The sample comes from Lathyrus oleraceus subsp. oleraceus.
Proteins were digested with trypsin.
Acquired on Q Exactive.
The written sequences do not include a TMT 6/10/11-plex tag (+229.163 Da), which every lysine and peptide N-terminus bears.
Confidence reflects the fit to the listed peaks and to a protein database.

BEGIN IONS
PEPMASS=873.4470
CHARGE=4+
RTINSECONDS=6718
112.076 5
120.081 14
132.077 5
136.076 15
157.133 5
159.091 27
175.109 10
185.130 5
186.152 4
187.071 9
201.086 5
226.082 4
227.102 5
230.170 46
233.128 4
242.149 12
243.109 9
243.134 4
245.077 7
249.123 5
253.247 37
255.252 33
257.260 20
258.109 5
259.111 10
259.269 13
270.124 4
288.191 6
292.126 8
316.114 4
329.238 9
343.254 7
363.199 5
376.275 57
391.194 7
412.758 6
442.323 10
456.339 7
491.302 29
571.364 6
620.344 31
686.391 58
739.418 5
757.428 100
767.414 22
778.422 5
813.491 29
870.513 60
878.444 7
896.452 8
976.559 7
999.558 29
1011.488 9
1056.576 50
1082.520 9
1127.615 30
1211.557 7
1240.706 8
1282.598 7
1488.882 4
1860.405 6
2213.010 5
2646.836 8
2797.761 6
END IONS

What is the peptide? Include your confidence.
VIEDAIEGAIQWLDANQLAEADEFEDK
Confidence: 99%
Other possibilities: nothing close

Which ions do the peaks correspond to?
{"imm F": 120.081, "int(AI-CO)": 157.133, "imm W": 159.091, "int(AI)": 185.130, "int(DA)": 187.071, "int(AE)": 201.086, "intact tag": 230.170, "int(IQ)": 242.149, "int(NQ)": 243.109, "int(IE)": 243.134, "int(ED)": 245.077, "int(EGA)": 258.109, "int(EDA)": 316.114, "b1+": 329.238, "y1+": 376.275, "b2+": 442.323, "y2+": 491.302, "b3+": 571.364, "y3+": 620.344, "b4+": 686.391, "b5-H2O+": 739.418, "b5+": 757.428, "y4+": 767.414, "b6+": 870.513, "y5-H2O+": 878.444, "y5+": 896.452, "b7+": 999.558, "y6+": 1011.488, "b8+": 1056.576, "y7+": 1082.520, "b9+": 1127.615, "y8+": 1211.557, "b10+": 1240.706, "y9+": 1282.598}

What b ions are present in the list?
b1, b2, b3, b4, b5, b6, b7, b8, b9 and b10.

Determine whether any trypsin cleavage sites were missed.
Missed cleavages: none.

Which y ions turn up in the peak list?
y1, y2, y3, y4, y5, y6, y7, y8 and y9.

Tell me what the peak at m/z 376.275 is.
What appears at m/z 376.275 is y1+, namely the last residue (K), charge 1+.